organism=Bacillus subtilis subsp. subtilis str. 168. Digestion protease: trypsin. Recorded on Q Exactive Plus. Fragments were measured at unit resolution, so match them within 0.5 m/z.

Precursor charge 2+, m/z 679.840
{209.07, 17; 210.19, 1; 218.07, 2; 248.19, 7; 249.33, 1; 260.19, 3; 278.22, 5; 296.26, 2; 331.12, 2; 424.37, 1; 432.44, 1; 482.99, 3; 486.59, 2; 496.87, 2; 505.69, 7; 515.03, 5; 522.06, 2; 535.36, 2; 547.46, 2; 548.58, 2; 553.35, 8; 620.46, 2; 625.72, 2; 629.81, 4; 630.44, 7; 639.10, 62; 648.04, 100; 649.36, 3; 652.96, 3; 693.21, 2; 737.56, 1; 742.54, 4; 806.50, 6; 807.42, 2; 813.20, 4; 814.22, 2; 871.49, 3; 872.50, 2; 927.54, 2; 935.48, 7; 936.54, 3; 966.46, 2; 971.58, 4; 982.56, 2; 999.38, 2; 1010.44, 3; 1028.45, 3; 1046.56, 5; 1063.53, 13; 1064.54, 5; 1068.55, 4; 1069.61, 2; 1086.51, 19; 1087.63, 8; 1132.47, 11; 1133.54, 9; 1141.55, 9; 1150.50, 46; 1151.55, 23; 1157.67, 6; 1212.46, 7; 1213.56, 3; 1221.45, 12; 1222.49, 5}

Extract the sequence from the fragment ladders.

Converting the precursor at m/z 679.840 (2+) to neutral mass gives 1357.665 Da.

y ladder (C-terminus first), start = water + proton (19.018):
y2 218.07: +199.05 = possibly A + K/Q
y3 331.12: +113.05 = L/I
y ion 806.50: +475.38 = unidentified residues
y ion 935.48: +128.98 = E
y ion 1063.53: +128.05 = K/Q
y ion 1150.50: +86.97 = S
y ion 1221.45: +70.95 = A
From the final y ion to the full peptide (MH+): 137.22 = H

b ladder from the N-terminus, baseline proton = 1.007:
b2 209.07: +208.06 = possibly A + H
b ion 553.35: +344.28 = unidentified residues
b ion 813.20: +259.85 = possibly E + M, or F + L/I, or L/I + M(+15.99), or P + Y
b ion 927.54: +114.34 = N
b ion 1028.45: +100.91 = T
b ion 1141.55: +113.10 = L/I
b ion 1212.46: +70.91 = A
Taking water and the last b ion from MH+ leaves 128.20 = K/Q

From these steps alone: HAS(K/Q)E{259.85}NTLA(K/Q). L = Leu or Ile.

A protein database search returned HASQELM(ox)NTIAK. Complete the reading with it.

Gap 259.85 -> LM(ox) (260.119)
Peptide mass: 1357.666 Da (calculated).

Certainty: 99%
Annotated peaks:
ion	m/z
b2	209.07
y2	218.07
b3-H2O	278.22
y3	331.12
b5	553.35
b6-NH3	649.36
y7	806.50
y7 M+1	807.42
b7	813.20
b7 M+1	814.22
b8	927.54
y8	935.48
y8 M+1	936.54
b9-H2O	1010.44
b9	1028.45
y9-NH3	1046.56
y9	1063.53
y9 M+1	1064.54
y10-H2O	1132.47
y10-H2O M+1	1133.54
b10	1141.55
y10	1150.50
y10 M+1	1151.55
b11	1212.46
b11 M+1	1213.56
y11	1221.45
y11 M+1	1222.49